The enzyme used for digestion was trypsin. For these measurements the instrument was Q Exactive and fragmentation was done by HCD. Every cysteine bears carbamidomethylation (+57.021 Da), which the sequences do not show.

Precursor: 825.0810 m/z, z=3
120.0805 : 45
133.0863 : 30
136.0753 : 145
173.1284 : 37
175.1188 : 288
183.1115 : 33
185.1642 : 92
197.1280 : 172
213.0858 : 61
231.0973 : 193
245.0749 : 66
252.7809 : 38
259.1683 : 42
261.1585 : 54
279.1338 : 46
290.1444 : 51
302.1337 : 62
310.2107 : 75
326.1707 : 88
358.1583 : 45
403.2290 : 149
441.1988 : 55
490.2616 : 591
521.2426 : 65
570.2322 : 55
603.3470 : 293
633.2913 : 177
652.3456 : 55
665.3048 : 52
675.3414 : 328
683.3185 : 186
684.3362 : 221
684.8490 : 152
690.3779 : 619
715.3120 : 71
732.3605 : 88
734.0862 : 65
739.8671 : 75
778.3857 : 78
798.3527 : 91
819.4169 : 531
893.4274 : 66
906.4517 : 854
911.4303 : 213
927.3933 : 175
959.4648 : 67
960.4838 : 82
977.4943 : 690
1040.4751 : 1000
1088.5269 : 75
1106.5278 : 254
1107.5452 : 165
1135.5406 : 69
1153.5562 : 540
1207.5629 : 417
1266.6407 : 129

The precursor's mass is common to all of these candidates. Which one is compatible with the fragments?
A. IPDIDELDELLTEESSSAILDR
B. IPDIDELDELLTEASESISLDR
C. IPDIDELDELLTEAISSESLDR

B, peptide IPDIDELDELLTEASESISLDR.

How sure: high, 99%
Fragment matches: y1 = 175.1188, internal PD = 213.0858, internal TE = 231.0973, internal DE = 245.0749, y2 = 290.1444, internal TEA = 302.1337, b3 = 326.1707, internal IDE = 358.1583, y3 = 403.2290, internal PDID = 441.1988, y4 = 490.2616, y5 = 603.3470, b6-H2O = 665.3048, b6 = 683.3185, y6 = 690.3779, b7-H2O = 778.3857, y7 = 819.4169, b8-H2O = 893.4274, y8 = 906.4517, b8 = 911.4303, y9-H2O = 959.4648, y17²⁺ = 960.4838, y9 = 977.4943, b9 = 1040.4751, y10-H2O = 1088.5269, y10 = 1106.5278, b10-H2O = 1135.5406, b10 = 1153.5562, y11 = 1207.5629, b11 = 1266.6407